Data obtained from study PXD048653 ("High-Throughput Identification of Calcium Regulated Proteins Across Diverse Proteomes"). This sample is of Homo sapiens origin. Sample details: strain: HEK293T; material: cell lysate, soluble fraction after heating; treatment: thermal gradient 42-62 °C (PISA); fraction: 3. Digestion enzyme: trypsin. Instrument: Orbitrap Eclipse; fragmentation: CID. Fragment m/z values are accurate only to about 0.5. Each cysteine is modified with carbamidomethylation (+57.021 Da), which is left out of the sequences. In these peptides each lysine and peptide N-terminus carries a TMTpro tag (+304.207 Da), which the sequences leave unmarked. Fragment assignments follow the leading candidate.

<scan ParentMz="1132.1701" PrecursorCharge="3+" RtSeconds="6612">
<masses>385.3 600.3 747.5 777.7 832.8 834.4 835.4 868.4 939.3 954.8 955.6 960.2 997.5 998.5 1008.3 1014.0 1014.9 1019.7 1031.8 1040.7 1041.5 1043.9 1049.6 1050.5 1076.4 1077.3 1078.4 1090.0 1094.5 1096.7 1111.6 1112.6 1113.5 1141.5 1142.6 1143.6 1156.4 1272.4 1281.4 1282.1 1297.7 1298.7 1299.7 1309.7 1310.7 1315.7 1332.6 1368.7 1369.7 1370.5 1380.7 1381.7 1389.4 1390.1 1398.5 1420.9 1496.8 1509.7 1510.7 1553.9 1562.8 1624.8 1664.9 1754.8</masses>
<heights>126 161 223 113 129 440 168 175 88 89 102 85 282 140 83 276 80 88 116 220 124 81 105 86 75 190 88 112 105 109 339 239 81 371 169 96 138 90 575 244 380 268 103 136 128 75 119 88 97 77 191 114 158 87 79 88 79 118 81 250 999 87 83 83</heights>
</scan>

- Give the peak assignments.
  385.3  y3
600.3  y5
747.5  y6
834.4  y7
835.4  y7 13C
868.4  b5
955.6  b6
997.5  y8
998.5  y8 13C
1008.3  y17 2+
1014.0  b17 2+
1040.7  b18-H2O 2+
1043.9  y18 2+
1049.6  b18 2+
1094.5  y9-NH3
1111.6  y9
1112.6  y9 13C
1141.5  b8
1281.4  b21 2+
1297.7  y10
1298.7  y10 13C
1309.7  b10
1310.7  b10 13C
1315.7  b22-H2O 2+
1368.7  y11
1380.7  b11
1381.7  b11 13C
1389.4  b23-H2O 2+
1398.5  b23 2+
1496.8  b25-H2O 2+
1509.7  b12
1510.7  b12 13C
1624.8  b13

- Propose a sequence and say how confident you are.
  AM[Oxidation]EDTSGEPAAEDEGDTAWNYSFSQLPR
ID confidence: 99%

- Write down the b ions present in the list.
  b5, b6, b8, b10, b11, b12, b13, b17, b18, b21 and b23.

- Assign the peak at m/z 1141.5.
  The ion b8 gives the peak at m/z 1141.5; it corresponds to the first 8 residues (AMEDTSGE), charge 1+.

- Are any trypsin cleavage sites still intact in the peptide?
  No site was missed.